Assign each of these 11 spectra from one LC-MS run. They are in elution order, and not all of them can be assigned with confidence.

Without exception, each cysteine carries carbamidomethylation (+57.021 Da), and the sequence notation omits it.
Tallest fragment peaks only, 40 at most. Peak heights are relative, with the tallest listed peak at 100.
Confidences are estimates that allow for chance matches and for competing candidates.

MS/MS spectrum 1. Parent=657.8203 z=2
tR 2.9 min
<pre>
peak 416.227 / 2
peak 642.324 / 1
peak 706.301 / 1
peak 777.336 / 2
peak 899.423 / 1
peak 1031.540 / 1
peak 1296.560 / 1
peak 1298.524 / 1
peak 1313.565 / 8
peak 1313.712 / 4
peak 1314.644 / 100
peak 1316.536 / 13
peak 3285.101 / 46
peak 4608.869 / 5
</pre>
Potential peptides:
1. LRDQEQEPSGR - tentative, 60%
2. none of these - tentative, 40%
Peaks accounted for:
<pre>
peak 416.227 / 2 <y4+>
peak 642.324 / 1 <b5+>
peak 706.301 / 1 <unassigned>
peak 777.336 / 2 <unassigned>
peak 899.423 / 1 <b7+>
peak 1031.540 / 1 <unassigned>
peak 1296.560 / 1 <unassigned>
peak 1298.524 / 1 <unassigned>
peak 1313.565 / 8 <unassigned>
peak 1313.712 / 4 <unassigned>
peak 1314.644 / 100 <prec+>
peak 1316.536 / 13 <unassigned>
peak 3285.101 / 46 <unassigned>
peak 4608.869 / 5 <unassigned>
</pre>

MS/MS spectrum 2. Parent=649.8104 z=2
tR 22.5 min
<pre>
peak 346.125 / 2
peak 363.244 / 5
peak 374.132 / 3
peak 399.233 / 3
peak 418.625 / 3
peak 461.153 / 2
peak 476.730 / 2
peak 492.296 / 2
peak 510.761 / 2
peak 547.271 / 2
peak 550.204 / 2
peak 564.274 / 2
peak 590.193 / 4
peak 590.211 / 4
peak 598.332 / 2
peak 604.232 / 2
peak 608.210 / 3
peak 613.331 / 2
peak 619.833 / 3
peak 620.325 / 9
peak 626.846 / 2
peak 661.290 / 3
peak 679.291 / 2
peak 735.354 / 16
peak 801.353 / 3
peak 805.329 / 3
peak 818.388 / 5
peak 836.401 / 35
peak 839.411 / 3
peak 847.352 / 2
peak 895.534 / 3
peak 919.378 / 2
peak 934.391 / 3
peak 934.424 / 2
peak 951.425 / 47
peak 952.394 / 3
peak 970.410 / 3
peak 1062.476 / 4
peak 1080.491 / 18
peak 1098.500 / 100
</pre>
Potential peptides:
1. SIFDTDEEKSK - confident, 99%
Theoretical neutral mass: 1297.6038 Da
Peaks accounted for:
<pre>
peak 346.125 / 2 <internal TDE>
peak 363.244 / 5 <unassigned>
peak 374.132 / 3 <unassigned>
peak 399.233 / 3 <unassigned>
peak 418.625 / 3 <unassigned>
peak 461.153 / 2 <internal DTDE>
peak 476.730 / 2 <unassigned>
peak 492.296 / 2 <unassigned>
peak 510.761 / 2 <unassigned>
peak 547.271 / 2 <unassigned>
peak 550.204 / 2 <unassigned>
peak 564.274 / 2 <b5+>
peak 590.193 / 4 <unassigned>
peak 590.211 / 4 <unassigned>
peak 598.332 / 2 <unassigned>
peak 604.232 / 2 <unassigned>
peak 608.210 / 3 <unassigned>
peak 613.331 / 2 <unassigned>
peak 619.833 / 3 <unassigned>
peak 620.325 / 9 <y5+>
peak 626.846 / 2 <unassigned>
peak 661.290 / 3 <b6-H2O+>
peak 679.291 / 2 <b6+>
peak 735.354 / 16 <y6+>
peak 801.353 / 3 <unassigned>
peak 805.329 / 3 <unassigned>
peak 818.388 / 5 <y7-H2O+>
peak 836.401 / 35 <y7+>
peak 839.411 / 3 <unassigned>
peak 847.352 / 2 <unassigned>
peak 895.534 / 3 <unassigned>
peak 919.378 / 2 <b8-H2O+>
peak 934.391 / 3 <y8-NH3+>
peak 934.424 / 2 <unassigned>
peak 951.425 / 47 <y8+>
peak 952.394 / 3 <unassigned>
peak 970.410 / 3 <unassigned>
peak 1062.476 / 4 <unassigned>
peak 1080.491 / 18 <y9-H2O+>
peak 1098.500 / 100 <y9+>
</pre>

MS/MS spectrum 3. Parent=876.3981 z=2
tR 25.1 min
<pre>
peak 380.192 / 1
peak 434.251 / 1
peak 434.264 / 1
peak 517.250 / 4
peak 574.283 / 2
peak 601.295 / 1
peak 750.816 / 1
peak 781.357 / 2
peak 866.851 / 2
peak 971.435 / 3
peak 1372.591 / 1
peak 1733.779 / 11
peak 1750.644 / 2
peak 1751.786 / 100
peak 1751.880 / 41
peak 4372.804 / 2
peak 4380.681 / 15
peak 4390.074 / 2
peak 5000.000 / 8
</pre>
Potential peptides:
1. HELHTYGSDYDLSSK - fairly confident, 90%
Theoretical neutral mass: 1750.7798 Da
Peaks accounted for:
<pre>
peak 380.192 / 1 <b3+>
peak 434.251 / 1 <unassigned>
peak 434.264 / 1 <y4+>
peak 517.250 / 4 <b4+>
peak 574.283 / 2 <unassigned>
peak 601.295 / 1 <unassigned>
peak 750.816 / 1 <b13-H2O++>
peak 781.357 / 2 <b6+>
peak 866.851 / 2 <unassigned>
peak 971.435 / 3 <y9+>
peak 1372.591 / 1 <y12+>
peak 1733.779 / 11 <unassigned>
peak 1750.644 / 2 <unassigned>
peak 1751.786 / 100 <prec+>
peak 1751.880 / 41 <unassigned>
peak 4372.804 / 2 <unassigned>
peak 4380.681 / 15 <unassigned>
peak 4390.074 / 2 <unassigned>
peak 5000.000 / 8 <unassigned>
</pre>

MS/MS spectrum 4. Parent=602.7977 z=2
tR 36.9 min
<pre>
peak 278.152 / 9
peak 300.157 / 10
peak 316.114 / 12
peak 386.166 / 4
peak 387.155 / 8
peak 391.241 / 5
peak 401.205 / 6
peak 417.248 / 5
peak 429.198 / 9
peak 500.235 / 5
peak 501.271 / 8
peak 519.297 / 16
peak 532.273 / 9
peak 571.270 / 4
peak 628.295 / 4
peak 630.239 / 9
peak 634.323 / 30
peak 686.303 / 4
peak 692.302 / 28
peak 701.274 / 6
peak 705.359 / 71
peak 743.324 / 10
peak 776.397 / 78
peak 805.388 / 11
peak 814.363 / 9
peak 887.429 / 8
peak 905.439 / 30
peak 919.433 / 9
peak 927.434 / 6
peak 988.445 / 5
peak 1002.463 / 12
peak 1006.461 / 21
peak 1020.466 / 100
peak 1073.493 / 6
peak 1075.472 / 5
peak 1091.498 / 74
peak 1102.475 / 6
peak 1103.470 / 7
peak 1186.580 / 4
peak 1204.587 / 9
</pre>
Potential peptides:
1. LADEAADQIMK - confident, 99%
Theoretical neutral mass: 1203.5805 Da
Peaks accounted for:
<pre>
peak 278.152 / 9 <y2+>
peak 300.157 / 10 <b3+>
peak 316.114 / 12 <internal ADE>
peak 386.166 / 4 <internal AADQ>
peak 387.155 / 8 <unassigned>
peak 391.241 / 5 <y3+>
peak 401.205 / 6 <a4+>
peak 417.248 / 5 <unassigned>
peak 429.198 / 9 <b4+>
peak 500.235 / 5 <b5+>
peak 501.271 / 8 <unassigned>
peak 519.297 / 16 <y4+>
peak 532.273 / 9 <unassigned>
peak 571.270 / 4 <b6+>
peak 628.295 / 4 <unassigned>
peak 630.239 / 9 <unassigned>
peak 634.323 / 30 <y5+>
peak 686.303 / 4 <b7+>
peak 692.302 / 28 <unassigned>
peak 701.274 / 6 <unassigned>
peak 705.359 / 71 <y6+>
peak 743.324 / 10 <unassigned>
peak 776.397 / 78 <y7+>
peak 805.388 / 11 <unassigned>
peak 814.363 / 9 <b8+>
peak 887.429 / 8 <y8-H2O+>
peak 905.439 / 30 <y8+>
peak 919.433 / 9 <unassigned>
peak 927.434 / 6 <b9+>
peak 988.445 / 5 <unassigned>
peak 1002.463 / 12 <y9-H2O+>
peak 1006.461 / 21 <unassigned>
peak 1020.466 / 100 <y9+>
peak 1073.493 / 6 <y10-H2O+>
peak 1075.472 / 5 <unassigned>
peak 1091.498 / 74 <y10+>
peak 1102.475 / 6 <unassigned>
peak 1103.470 / 7 <unassigned>
peak 1186.580 / 4 <unassigned>
peak 1204.587 / 9 <prec+>
</pre>

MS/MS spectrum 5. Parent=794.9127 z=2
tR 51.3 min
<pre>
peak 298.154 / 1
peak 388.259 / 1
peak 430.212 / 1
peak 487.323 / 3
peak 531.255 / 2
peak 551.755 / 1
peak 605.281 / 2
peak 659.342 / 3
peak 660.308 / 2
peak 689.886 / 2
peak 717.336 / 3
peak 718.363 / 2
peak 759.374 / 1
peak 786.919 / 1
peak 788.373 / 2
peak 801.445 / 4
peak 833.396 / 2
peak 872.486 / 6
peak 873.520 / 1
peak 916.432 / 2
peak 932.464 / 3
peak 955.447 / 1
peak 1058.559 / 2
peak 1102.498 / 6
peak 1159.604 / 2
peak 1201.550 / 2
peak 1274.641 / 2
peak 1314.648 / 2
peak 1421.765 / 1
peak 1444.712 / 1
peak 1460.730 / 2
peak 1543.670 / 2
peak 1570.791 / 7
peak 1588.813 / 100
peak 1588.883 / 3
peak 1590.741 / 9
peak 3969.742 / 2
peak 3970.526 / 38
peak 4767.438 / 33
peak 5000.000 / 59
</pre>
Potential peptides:
1. KWDTWAQADVLQK - fairly confident, 90%
Theoretical neutral mass: 1587.8045 Da
Peaks accounted for:
<pre>
peak 298.154 / 1 <b2-NH3+>
peak 388.259 / 1 <y3+>
peak 430.212 / 1 <b3+>
peak 487.323 / 3 <y4+>
peak 531.255 / 2 <b4+>
peak 551.755 / 1 <b9++>
peak 605.281 / 2 <unassigned>
peak 659.342 / 3 <unassigned>
peak 660.308 / 2 <unassigned>
peak 689.886 / 2 <unassigned>
peak 717.336 / 3 <b5+>
peak 718.363 / 2 <unassigned>
peak 759.374 / 1 <unassigned>
peak 786.919 / 1 <unassigned>
peak 788.373 / 2 <b6+>
peak 801.445 / 4 <y7+>
peak 833.396 / 2 <unassigned>
peak 872.486 / 6 <y8+>
peak 873.520 / 1 <unassigned>
peak 916.432 / 2 <b7+>
peak 932.464 / 3 <unassigned>
peak 955.447 / 1 <unassigned>
peak 1058.559 / 2 <y9+>
peak 1102.498 / 6 <b9+>
peak 1159.604 / 2 <y10+>
peak 1201.550 / 2 <b10+>
peak 1274.641 / 2 <y11+>
peak 1314.648 / 2 <b11+>
peak 1421.765 / 1 <unassigned>
peak 1444.712 / 1 <unassigned>
peak 1460.730 / 2 <y12+>
peak 1543.670 / 2 <unassigned>
peak 1570.791 / 7 <unassigned>
peak 1588.813 / 100 <prec+>
peak 1588.883 / 3 <unassigned>
peak 1590.741 / 9 <unassigned>
peak 3969.742 / 2 <unassigned>
peak 3970.526 / 38 <unassigned>
peak 4767.438 / 33 <unassigned>
peak 5000.000 / 59 <unassigned>
</pre>

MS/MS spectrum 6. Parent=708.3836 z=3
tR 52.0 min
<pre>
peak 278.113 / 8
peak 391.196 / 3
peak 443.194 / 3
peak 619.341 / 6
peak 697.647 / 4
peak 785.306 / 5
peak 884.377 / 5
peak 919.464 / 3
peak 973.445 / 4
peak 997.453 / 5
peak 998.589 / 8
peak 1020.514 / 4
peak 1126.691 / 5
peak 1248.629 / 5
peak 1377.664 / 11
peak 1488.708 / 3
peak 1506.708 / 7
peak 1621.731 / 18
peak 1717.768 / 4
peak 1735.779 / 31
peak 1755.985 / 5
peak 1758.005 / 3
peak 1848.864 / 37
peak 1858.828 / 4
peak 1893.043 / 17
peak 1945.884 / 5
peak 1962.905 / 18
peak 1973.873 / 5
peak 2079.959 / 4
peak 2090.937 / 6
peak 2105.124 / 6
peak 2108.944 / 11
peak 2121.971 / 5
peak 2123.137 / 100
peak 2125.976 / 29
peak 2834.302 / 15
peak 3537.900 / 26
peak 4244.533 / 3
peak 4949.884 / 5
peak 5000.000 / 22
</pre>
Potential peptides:
1. TEHSSDQVIKPINLEALTK - fairly confident, 90%
Theoretical neutral mass: 2122.1270 Da
Peaks accounted for:
<pre>
peak 278.113 / 8 <unassigned>
peak 391.196 / 3 <unassigned>
peak 443.194 / 3 <unassigned>
peak 619.341 / 6 <unassigned>
peak 697.647 / 4 <unassigned>
peak 785.306 / 5 <b7+>
peak 884.377 / 5 <b8+>
peak 919.464 / 3 <unassigned>
peak 973.445 / 4 <unassigned>
peak 997.453 / 5 <b9+>
peak 998.589 / 8 <y9+>
peak 1020.514 / 4 <unassigned>
peak 1126.691 / 5 <y10+>
peak 1248.629 / 5 <unassigned>
peak 1377.664 / 11 <unassigned>
peak 1488.708 / 3 <unassigned>
peak 1506.708 / 7 <unassigned>
peak 1621.731 / 18 <unassigned>
peak 1717.768 / 4 <unassigned>
peak 1735.779 / 31 <unassigned>
peak 1755.985 / 5 <y16+>
peak 1758.005 / 3 <unassigned>
peak 1848.864 / 37 <unassigned>
peak 1858.828 / 4 <unassigned>
peak 1893.043 / 17 <y17+>
peak 1945.884 / 5 <unassigned>
peak 1962.905 / 18 <unassigned>
peak 1973.873 / 5 <unassigned>
peak 2079.959 / 4 <unassigned>
peak 2090.937 / 6 <unassigned>
peak 2105.124 / 6 <unassigned>
peak 2108.944 / 11 <unassigned>
peak 2121.971 / 5 <unassigned>
peak 2123.137 / 100 <prec+>
peak 2125.976 / 29 <unassigned>
peak 2834.302 / 15 <unassigned>
peak 3537.900 / 26 <unassigned>
peak 4244.533 / 3 <unassigned>
peak 4949.884 / 5 <unassigned>
peak 5000.000 / 22 <unassigned>
</pre>
Probably mixed in: YNLNDEEDLTHYGQSLSK, charge 3, m/z 709.33; its peaks: b2+ = 278.113 | b3+ = 391.196 | y6+ = 619.341 | y8+ = 919.464 | y9+ = 1020.514 | y11+ = 1248.629 | y12+ = 1377.664 | y13+ = 1506.708 | y14+ = 1621.731 | y15+ = 1735.779 | y16+ = 1848.864 | y17+ = 1962.905

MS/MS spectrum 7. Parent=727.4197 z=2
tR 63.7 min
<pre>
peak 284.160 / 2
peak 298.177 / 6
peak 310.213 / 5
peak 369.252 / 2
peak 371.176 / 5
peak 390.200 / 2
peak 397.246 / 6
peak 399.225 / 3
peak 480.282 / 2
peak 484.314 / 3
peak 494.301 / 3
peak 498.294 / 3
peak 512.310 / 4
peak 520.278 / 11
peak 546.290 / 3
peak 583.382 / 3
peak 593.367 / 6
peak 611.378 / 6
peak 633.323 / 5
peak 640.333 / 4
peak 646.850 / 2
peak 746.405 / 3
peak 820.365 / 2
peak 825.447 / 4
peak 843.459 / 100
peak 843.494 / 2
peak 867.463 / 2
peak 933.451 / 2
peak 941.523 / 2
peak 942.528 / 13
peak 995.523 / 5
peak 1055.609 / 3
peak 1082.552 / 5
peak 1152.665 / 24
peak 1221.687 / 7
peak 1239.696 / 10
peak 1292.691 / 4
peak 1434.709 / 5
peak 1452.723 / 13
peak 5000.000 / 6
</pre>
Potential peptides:
1. LTSPLVPLSGVADGK - confident, 99%
Theoretical neutral mass: 1452.8188 Da
Peaks accounted for:
<pre>
peak 284.160 / 2 <b3-H2O+>
peak 298.177 / 6 <internal SPL>
peak 310.213 / 5 <internal PLV>
peak 369.252 / 2 <unassigned>
peak 371.176 / 5 <unassigned>
peak 390.200 / 2 <y4+>
peak 397.246 / 6 <internal SPLV>
peak 399.225 / 3 <b4+>
peak 480.282 / 2 <unassigned>
peak 484.314 / 3 <a5+>
peak 494.301 / 3 <b5-H2O+>
peak 498.294 / 3 <unassigned>
peak 512.310 / 4 <b5+>
peak 520.278 / 11 <unassigned>
peak 546.290 / 3 <y6+>
peak 583.382 / 3 <a6+>
peak 593.367 / 6 <b6-H2O+>
peak 611.378 / 6 <b6+>
peak 633.323 / 5 <y7+>
peak 640.333 / 4 <unassigned>
peak 646.850 / 2 <unassigned>
peak 746.405 / 3 <y8+>
peak 820.365 / 2 <unassigned>
peak 825.447 / 4 <y9-H2O+>
peak 843.459 / 100 <y9+>
peak 843.494 / 2 <unassigned>
peak 867.463 / 2 <unassigned>
peak 933.451 / 2 <unassigned>
peak 941.523 / 2 <unassigned>
peak 942.528 / 13 <y10+>
peak 995.523 / 5 <unassigned>
peak 1055.609 / 3 <y11+>
peak 1082.552 / 5 <unassigned>
peak 1152.665 / 24 <y12+>
peak 1221.687 / 7 <y13-H2O+>
peak 1239.696 / 10 <y13+>
peak 1292.691 / 4 <unassigned>
peak 1434.709 / 5 <unassigned>
peak 1452.723 / 13 <unassigned>
peak 5000.000 / 6 <unassigned>
</pre>

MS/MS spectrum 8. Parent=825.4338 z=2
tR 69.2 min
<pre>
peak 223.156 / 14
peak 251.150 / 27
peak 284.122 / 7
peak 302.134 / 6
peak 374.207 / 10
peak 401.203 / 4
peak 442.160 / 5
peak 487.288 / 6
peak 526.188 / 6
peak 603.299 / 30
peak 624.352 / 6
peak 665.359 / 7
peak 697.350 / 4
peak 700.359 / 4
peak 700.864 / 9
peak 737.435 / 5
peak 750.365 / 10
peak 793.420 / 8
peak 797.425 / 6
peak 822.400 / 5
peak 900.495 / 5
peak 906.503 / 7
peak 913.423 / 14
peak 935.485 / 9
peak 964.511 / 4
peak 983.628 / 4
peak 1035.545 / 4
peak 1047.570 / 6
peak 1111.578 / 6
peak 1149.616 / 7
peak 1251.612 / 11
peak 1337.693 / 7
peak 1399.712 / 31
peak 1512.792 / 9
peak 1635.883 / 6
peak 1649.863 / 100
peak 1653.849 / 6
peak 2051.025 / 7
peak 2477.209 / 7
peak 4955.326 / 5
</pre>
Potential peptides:
1. HLPYILYFPETEK - leaning, 70%
2. HIPYILYFPETEK - doubtful, 30%
Leucine and isoleucine cannot be told apart here.
Peaks accounted for, assuming the first:
<pre>
peak 223.156 / 14 <a2+>
peak 251.150 / 27 <b2+>
peak 284.122 / 7 <unassigned>
peak 302.134 / 6 <unassigned>
peak 374.207 / 10 <internal LPY>
peak 401.203 / 4 <unassigned>
peak 442.160 / 5 <unassigned>
peak 487.288 / 6 <internal LPYI>
peak 526.188 / 6 <unassigned>
peak 603.299 / 30 <y5+>
peak 624.352 / 6 <b5+>
peak 665.359 / 7 <unassigned>
peak 697.350 / 4 <unassigned>
peak 700.359 / 4 <y11++>
peak 700.864 / 9 <unassigned>
peak 737.435 / 5 <b6+>
peak 750.365 / 10 <y6+>
peak 793.420 / 8 <unassigned>
peak 797.425 / 6 <internal PYILYF>
peak 822.400 / 5 <unassigned>
peak 900.495 / 5 <b7+>
peak 906.503 / 7 <unassigned>
peak 913.423 / 14 <y7+>
peak 935.485 / 9 <unassigned>
peak 964.511 / 4 <unassigned>
peak 983.628 / 4 <unassigned>
peak 1035.545 / 4 <unassigned>
peak 1047.570 / 6 <b8+>
peak 1111.578 / 6 <unassigned>
peak 1149.616 / 7 <unassigned>
peak 1251.612 / 11 <unassigned>
peak 1337.693 / 7 <unassigned>
peak 1399.712 / 31 <y11+>
peak 1512.792 / 9 <y12+>
peak 1635.883 / 6 <unassigned>
peak 1649.863 / 100 <prec+>
peak 1653.849 / 6 <unassigned>
peak 2051.025 / 7 <unassigned>
peak 2477.209 / 7 <unassigned>
peak 4955.326 / 5 <unassigned>
</pre>

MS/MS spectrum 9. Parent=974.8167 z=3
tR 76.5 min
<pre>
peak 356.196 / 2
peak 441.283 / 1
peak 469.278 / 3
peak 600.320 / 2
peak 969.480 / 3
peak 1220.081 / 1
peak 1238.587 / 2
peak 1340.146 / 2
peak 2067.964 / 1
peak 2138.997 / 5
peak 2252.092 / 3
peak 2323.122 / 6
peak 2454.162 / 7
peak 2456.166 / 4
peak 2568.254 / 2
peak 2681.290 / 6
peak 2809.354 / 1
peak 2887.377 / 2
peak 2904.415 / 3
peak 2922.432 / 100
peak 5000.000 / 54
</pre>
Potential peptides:
1. LQNIMAIANELKTEDYHDYATIEAR - fairly confident, 90%
Theoretical neutral mass: 2921.4229 Da
Peaks accounted for:
<pre>
peak 356.196 / 2 <b3+>
peak 441.283 / 1 <a4+>
peak 469.278 / 3 <b4+>
peak 600.320 / 2 <b5+>
peak 969.480 / 3 <unassigned>
peak 1220.081 / 1 <unassigned>
peak 1238.587 / 2 <y10+>
peak 1340.146 / 2 <unassigned>
peak 2067.964 / 1 <y17+>
peak 2138.997 / 5 <y18+>
peak 2252.092 / 3 <y19+>
peak 2323.122 / 6 <y20+>
peak 2454.162 / 7 <y21+>
peak 2456.166 / 4 <unassigned>
peak 2568.254 / 2 <unassigned>
peak 2681.290 / 6 <y23+>
peak 2809.354 / 1 <y24+>
peak 2887.377 / 2 <unassigned>
peak 2904.415 / 3 <unassigned>
peak 2922.432 / 100 <prec+>
peak 5000.000 / 54 <unassigned>
</pre>

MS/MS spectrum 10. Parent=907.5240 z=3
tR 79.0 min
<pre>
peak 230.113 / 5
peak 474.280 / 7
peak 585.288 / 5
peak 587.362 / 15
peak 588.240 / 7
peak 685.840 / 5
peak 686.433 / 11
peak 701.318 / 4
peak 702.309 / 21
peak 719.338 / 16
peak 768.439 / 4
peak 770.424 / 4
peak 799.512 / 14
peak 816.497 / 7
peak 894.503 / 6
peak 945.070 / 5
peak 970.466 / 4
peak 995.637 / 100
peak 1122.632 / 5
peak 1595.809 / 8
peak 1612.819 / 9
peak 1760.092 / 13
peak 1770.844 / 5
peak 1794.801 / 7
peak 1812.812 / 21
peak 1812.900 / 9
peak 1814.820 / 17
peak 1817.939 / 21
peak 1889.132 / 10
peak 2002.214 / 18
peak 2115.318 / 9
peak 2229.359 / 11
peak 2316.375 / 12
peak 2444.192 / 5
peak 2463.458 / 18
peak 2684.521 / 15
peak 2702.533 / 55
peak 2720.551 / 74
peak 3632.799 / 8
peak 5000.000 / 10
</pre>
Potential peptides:
1. QEFSNLLEKPQLQGIPVLVLGNKR - confident, 99%
Theoretical neutral mass: 2719.5385 Da
Peaks accounted for:
<pre>
peak 230.113 / 5 <a2+>
peak 474.280 / 7 <y4+>
peak 585.288 / 5 <b10-NH3++>
peak 587.362 / 15 <y5+>
peak 588.240 / 7 <b5-H2O+>
peak 685.840 / 5 <unassigned>
peak 686.433 / 11 <y6+>
peak 701.318 / 4 <b6-H2O+>
peak 702.309 / 21 <b6-NH3+>
peak 719.338 / 16 <b6+>
peak 768.439 / 4 <unassigned>
peak 770.424 / 4 <unassigned>
peak 799.512 / 14 <y7+>
peak 816.497 / 7 <y15++>
peak 894.503 / 6 <unassigned>
peak 945.070 / 5 <y17++>
peak 970.466 / 4 <unassigned>
peak 995.637 / 100 <y9+>
peak 1122.632 / 5 <unassigned>
peak 1595.809 / 8 <b14-NH3+>
peak 1612.819 / 9 <b14+>
peak 1760.092 / 13 <y16+>
peak 1770.844 / 5 <unassigned>
peak 1794.801 / 7 <unassigned>
peak 1812.812 / 21 <unassigned>
peak 1812.900 / 9 <unassigned>
peak 1814.820 / 17 <unassigned>
peak 1817.939 / 21 <unassigned>
peak 1889.132 / 10 <y17+>
peak 2002.214 / 18 <y18+>
peak 2115.318 / 9 <y19+>
peak 2229.359 / 11 <y20+>
peak 2316.375 / 12 <y21+>
peak 2444.192 / 5 <unassigned>
peak 2463.458 / 18 <y22+>
peak 2684.521 / 15 <unassigned>
peak 2702.533 / 55 <unassigned>
peak 2720.551 / 74 <prec+>
peak 3632.799 / 8 <unassigned>
peak 5000.000 / 10 <unassigned>
</pre>

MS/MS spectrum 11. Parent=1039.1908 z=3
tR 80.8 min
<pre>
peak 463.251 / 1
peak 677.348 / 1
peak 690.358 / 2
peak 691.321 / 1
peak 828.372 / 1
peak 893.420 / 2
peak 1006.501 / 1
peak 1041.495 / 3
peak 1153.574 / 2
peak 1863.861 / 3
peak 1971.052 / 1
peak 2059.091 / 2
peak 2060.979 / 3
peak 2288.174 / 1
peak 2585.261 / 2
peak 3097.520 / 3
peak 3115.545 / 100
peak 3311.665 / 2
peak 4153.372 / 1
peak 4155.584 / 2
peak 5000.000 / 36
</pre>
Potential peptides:
1. FRETGVITPTEFVAAGDFLVHHCPTWK - tentative, 60%
2. none of these - tentative, 40%
Peaks accounted for:
<pre>
peak 463.251 / 1 <unassigned>
peak 677.348 / 1 <unassigned>
peak 690.358 / 2 <b6+>
peak 691.321 / 1 <y5+>
peak 828.372 / 1 <unassigned>
peak 893.420 / 2 <unassigned>
peak 1006.501 / 1 <unassigned>
peak 1041.495 / 3 <unassigned>
peak 1153.574 / 2 <unassigned>
peak 1863.861 / 3 <unassigned>
peak 1971.052 / 1 <unassigned>
peak 2059.091 / 2 <unassigned>
peak 2060.979 / 3 <unassigned>
peak 2288.174 / 1 <b21+>
peak 2585.261 / 2 <b23+>
peak 3097.520 / 3 <unassigned>
peak 3115.545 / 100 <prec+>
peak 3311.665 / 2 <unassigned>
peak 4153.372 / 1 <unassigned>
peak 4155.584 / 2 <unassigned>
peak 5000.000 / 36 <unassigned>
</pre>

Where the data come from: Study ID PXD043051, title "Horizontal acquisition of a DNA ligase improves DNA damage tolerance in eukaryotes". Biological source: Adineta vaga. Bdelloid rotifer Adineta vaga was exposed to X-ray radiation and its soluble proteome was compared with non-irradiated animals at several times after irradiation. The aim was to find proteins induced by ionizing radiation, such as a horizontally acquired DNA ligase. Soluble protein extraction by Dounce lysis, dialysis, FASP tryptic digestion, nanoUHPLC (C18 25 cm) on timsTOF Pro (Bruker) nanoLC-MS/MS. Conditions of this sample: material: whole animal soluble protein extract. Peptides were generated by digestion with trypsin. Measured on timsTOF Pro.